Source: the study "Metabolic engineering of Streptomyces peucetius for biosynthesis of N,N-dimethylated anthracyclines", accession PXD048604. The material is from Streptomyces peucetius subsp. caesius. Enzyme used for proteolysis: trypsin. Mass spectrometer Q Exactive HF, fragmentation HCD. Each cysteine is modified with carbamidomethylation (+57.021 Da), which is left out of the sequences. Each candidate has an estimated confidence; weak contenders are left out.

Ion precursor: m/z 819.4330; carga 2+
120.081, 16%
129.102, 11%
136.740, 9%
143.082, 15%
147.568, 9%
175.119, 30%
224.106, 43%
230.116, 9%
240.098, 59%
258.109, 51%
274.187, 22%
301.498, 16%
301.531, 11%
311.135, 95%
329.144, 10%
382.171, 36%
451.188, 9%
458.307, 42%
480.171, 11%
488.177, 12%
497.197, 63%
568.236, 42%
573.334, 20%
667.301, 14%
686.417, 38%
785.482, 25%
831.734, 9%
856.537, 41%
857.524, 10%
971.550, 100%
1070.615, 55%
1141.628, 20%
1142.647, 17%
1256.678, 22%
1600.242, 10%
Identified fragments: 175.119 (y1 +R); 274.187 (y2 +V); 458.307 (y4 +AI); 573.334 (y5 +D); 686.417 (y6 +L); 785.482 (y7 +V); 971.550 (y9 +DA); 1070.615 (y10 +V); 1256.678 (y12 +DA); 240.098 (b2 +[Gln->pyro-Glu]-QQ); 311.135 (b3 +A); 382.171 (b4 +A); 497.197 (b5 +D); 568.236 (b6 +A); 667.301 (b7 +V); 480.171 (b5-NH3); 143.082 (internal-AA); 258.109 (internal-AAD); 329.144 (internal-AADA)
ID: [Gln->pyro-Glu]-QQAADAVDAVLDAIVR (99%)
Molecular formula: C70H116N20O25 | Calculated monoisotopic mass: 1636.8420 Da | Explained intensity: 75% | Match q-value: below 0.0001 | From protein: HU family DNA-binding protein (OGH68_26335, A0ABY6ICN1) | Position in protein: 18-33 | Measured neutral mass: 1636.851 Da | Residues the ladder does not order: Q1-Q2, D8-A9, A13-I14